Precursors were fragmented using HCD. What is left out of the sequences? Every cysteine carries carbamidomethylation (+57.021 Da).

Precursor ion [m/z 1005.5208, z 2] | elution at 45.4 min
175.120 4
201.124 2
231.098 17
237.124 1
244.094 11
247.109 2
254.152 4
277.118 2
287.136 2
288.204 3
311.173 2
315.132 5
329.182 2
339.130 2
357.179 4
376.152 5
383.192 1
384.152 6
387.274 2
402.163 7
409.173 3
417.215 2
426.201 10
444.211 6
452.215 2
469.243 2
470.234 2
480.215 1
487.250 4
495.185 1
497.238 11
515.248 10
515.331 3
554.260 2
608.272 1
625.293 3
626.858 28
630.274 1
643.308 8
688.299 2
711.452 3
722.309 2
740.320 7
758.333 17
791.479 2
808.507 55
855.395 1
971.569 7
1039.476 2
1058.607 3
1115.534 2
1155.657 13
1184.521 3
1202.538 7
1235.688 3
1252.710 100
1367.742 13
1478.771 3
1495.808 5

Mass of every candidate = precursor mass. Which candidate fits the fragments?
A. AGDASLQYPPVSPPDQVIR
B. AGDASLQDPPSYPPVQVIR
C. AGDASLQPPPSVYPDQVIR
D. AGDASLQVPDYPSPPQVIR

B, i.e. AGDASLQDPPSYPPVQVIR. Matching the b and y ions to the spectrum gives 11 for A, 22 for B, 11 for C and 11 for D.

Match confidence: very strong, 99%
Peak annotations: 175.120 -> y1 | 201.124 -> internal SL | 244.094 -> b3 | 287.136 -> a4 | 288.204 -> y2 | 311.173 -> internal SLQ-18 | 315.132 -> b4 | 329.182 -> internal SLQ | 357.179 -> internal LQD | 384.152 -> b5-18 | 387.274 -> y3 | 402.163 -> b5 | 444.211 -> internal SLQD | 487.250 -> a6 | 497.238 -> b6-18 | 515.248 -> b6 | 515.331 -> y4 | 625.293 -> b7-18 | 626.858 -> y11(2+) | 643.308 -> b7 | 711.452 -> y6 | 740.320 -> b8-18 | 758.333 -> b8 | 791.479 -> y7-17 | 808.507 -> y7 | 855.395 -> b9 | 971.569 -> y8 | 1039.476 -> b11 | 1058.607 -> y9 | 1155.657 -> y10 | 1184.521 -> b12-18 | 1202.538 -> b12 | 1235.688 -> y11-17 | 1252.710 -> y11 | 1367.742 -> y12 | 1478.771 -> y13-17 | 1495.808 -> y13